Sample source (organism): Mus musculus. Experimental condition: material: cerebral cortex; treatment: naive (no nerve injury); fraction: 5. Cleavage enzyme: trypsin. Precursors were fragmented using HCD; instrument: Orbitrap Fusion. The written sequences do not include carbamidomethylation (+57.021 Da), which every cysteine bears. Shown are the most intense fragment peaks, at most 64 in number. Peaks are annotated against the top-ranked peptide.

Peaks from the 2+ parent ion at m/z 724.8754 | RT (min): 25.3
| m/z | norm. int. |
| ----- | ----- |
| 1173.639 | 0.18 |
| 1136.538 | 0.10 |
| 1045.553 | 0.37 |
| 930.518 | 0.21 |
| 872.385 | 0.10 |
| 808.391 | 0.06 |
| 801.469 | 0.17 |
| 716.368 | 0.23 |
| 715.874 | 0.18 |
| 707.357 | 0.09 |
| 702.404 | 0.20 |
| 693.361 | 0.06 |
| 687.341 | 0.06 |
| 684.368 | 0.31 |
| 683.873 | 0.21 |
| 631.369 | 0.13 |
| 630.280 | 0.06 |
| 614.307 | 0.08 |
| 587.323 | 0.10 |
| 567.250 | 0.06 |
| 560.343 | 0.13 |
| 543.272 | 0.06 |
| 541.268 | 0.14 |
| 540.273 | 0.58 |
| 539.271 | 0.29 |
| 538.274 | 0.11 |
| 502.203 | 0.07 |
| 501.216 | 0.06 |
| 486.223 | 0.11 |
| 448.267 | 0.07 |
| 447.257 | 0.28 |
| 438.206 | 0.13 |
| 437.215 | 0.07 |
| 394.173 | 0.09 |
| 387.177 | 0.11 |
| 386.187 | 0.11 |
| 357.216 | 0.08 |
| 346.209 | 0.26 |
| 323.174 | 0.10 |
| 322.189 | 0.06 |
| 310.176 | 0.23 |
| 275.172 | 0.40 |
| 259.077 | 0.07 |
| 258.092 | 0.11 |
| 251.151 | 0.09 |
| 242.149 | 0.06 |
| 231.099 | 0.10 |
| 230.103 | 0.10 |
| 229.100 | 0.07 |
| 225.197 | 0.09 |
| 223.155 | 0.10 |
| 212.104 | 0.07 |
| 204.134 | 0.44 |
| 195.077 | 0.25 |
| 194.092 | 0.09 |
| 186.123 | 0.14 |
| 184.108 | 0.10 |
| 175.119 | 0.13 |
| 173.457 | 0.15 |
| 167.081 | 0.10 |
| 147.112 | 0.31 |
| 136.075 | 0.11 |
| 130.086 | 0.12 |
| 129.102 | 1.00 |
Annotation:
147.112 y1+
204.134 y2+
275.172 y3+
346.209 y4+
447.257 y5+
560.343 y6+
631.369 y7+
702.404 y8+
801.469 y9+
930.518 y10+
1045.553 y11+
1173.639 y12+
587.323 y12++
129.102 y1-H2O+
130.086 y1-NH3+
186.123 y2-H2O+
212.104 b2-CH4SO+
258.092 b2-H2O+
259.077 b2-NH3+
386.187 b3-H2O+
501.216 b4-H2O+
502.203 b4-NH3+
872.385 b8-NH3+
543.272 b10-H2O++
614.307 b12-H2O++
715.874 prec-H2O++
716.368 prec-NH3++
242.149 int VAA
Interpretation: QM(ox)KN(deam)EVAALTAAGK 99%
Calculated mass: 1447.7341 Da; Precursor error: +1.5 ppm; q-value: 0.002; Protein match: ATP synthase F(1) complex subunit gamma, mitochondrial (Atp5f1c, Q91VR2); Protein positions: 113-126; Protein's organism: Mus musculus; Stretches of unproven order: Q1-M2